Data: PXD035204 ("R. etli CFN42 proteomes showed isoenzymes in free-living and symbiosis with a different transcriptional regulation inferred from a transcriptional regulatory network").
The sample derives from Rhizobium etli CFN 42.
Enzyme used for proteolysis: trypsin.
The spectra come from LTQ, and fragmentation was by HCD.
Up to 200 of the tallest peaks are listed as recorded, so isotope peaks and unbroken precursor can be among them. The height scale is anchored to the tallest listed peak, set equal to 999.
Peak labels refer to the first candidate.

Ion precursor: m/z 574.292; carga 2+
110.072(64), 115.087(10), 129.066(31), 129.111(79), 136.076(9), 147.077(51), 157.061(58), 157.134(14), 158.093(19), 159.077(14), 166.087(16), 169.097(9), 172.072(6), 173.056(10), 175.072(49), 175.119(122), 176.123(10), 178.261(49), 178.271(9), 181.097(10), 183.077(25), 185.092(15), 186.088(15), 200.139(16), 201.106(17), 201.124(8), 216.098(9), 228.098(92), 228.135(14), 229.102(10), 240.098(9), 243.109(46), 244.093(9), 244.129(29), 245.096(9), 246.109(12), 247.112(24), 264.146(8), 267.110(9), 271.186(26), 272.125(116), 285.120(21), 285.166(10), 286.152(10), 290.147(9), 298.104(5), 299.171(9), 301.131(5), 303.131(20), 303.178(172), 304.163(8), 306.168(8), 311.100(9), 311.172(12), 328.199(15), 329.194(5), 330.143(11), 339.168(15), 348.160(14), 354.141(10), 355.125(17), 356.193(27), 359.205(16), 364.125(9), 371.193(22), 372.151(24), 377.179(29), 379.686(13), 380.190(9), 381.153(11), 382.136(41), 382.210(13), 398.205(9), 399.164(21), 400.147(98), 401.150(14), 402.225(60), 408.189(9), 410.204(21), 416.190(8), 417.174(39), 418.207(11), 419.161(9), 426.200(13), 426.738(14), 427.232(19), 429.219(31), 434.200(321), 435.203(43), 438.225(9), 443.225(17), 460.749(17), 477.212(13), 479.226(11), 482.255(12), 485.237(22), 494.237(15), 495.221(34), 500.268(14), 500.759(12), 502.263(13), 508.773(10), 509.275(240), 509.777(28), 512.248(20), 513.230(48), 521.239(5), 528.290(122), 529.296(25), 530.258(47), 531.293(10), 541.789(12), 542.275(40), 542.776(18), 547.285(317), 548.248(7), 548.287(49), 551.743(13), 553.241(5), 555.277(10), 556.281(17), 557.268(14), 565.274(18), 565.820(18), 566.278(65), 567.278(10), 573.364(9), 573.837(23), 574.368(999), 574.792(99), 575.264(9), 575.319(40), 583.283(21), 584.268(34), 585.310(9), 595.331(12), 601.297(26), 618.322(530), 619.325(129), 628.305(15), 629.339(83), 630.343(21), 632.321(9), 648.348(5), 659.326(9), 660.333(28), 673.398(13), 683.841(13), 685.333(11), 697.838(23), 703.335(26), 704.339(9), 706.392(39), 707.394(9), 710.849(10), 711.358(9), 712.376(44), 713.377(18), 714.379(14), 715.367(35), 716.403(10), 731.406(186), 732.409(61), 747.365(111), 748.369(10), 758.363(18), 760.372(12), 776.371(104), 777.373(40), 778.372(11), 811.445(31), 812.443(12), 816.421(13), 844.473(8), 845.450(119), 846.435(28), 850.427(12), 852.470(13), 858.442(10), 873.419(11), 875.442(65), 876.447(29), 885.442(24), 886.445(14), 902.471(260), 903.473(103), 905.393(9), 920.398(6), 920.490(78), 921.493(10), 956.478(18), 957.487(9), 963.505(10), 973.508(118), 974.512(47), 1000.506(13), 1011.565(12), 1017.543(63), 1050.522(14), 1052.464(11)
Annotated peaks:
y1+: 175.12
y2+: 290.15
y3+: 377.18
y4+: 434.20
y5+: 547.29
y6+: 618.32
y7+: 731.41
y8+: 845.45
y9+: 902.47
y10+: 973.51
b2+: 175.07
b3+: 246.11
b4+: 303.13
b5+: 417.17
b6+: 530.26
b7+: 601.30
y1-NH3+: 158.09
y4-H2O+: 416.19
y9-NH3+: 885.44
y9-NH3++: 443.23
y10-NH3+: 956.48
b2-H2O+: 157.06
b3-H2O+: 228.10
b4-H2O+: 285.12
b5-H2O+: 399.16
b5-NH3+: 400.15
b6-H2O+: 512.25
b6-NH3+: 513.23
b7-H2O+: 583.28
b7-NH3+: 584.27
a2+: 147.08
a6+: 502.26
int AG: 129.07
int SA: 159.08
int GN: 172.07
int NL-CO: 200.14
int SAG: 216.10
int NL: 228.14
int AGN: 243.11
int NLA: 299.17
int SAGN: 330.14
int AGNL: 356.19
y1+ M+1: 176.12
b3-H2O+ M+1: 229.10
b5-NH3+ M+1: 401.15
y4+ M+1: 435.20
y5+ M+1: 548.29
y6+ M+1: 619.33
y7+ M+1: 732.41
y9-NH3+ M+1: 886.45
y9+ M+1: 903.47
y10-NH3+ M+1: 957.49
y10+ M+1: 974.51
Rank 1: SSAGNLAIGSDR
Conf.: 0.99
Modified residues: none
Formula: C45H78N16O19
Monoisotopic mass: 1146.5629 Da
Protein's organism: Rhizobium etli
Measured neutral mass: 1146.569 Da
Order taken from the database: none